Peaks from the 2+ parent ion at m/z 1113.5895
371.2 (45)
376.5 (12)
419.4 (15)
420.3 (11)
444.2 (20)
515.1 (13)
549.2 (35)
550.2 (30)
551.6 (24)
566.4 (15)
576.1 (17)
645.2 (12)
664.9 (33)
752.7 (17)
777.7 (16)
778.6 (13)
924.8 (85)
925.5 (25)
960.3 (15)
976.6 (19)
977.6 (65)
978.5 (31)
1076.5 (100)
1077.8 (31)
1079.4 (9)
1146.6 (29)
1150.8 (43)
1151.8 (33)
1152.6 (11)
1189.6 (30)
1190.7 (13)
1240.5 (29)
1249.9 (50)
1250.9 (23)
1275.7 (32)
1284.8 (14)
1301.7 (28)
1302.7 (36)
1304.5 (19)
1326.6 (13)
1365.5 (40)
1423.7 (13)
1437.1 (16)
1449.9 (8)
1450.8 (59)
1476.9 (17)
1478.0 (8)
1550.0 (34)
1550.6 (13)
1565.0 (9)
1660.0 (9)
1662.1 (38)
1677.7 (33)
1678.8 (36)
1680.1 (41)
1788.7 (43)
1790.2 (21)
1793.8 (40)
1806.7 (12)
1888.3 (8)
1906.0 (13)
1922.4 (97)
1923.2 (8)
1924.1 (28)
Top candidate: (itraq8)-DQEGQDVLLFIDNIFR
Probability correct: 0.99
Mods: an iTRAQ 8-plex tag on the N-terminus
Calculated monoisotopic mass: 2225.1635 Da
Precursor error: +0.4 ppm
Bond coverage: 8 of 15
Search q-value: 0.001
Neutral mass: 2225.164 Da
Residues whose order the peaks leave open: Q2-E3, G4-D6, I11-D12, N13-R16
Peak labels: y4 at 549.2 | y9^2 at 576.1 | y6 at 777.7 | y7 at 924.8 | b6-NH3 at 960.3 | b6 at 977.6 | b6 13C at 978.5 | b7 at 1076.5 | y9 at 1150.8 | y9 13C at 1151.8 | b8 at 1189.6 | b8 13C at 1190.7 | y10 at 1249.9 | y10 13C at 1250.9 | b9-H2O at 1284.8 | b9 at 1302.7 | b10 at 1449.9 | y13 at 1550.0 | b12-H2O at 1660.0 | b12 at 1677.7 | y15 at 1806.7

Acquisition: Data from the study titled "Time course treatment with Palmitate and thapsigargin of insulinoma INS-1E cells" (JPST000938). Organism: Rattus rattus. Sample conditions: material: INS-1E insulinoma cells; strain: INS-1E. Proteins were subjected to digestion with trypsin. The fragmentation method was CID, and the measurements were made on LTQ Orbitrap Velos. Fragment tolerance: 0.5 m/z.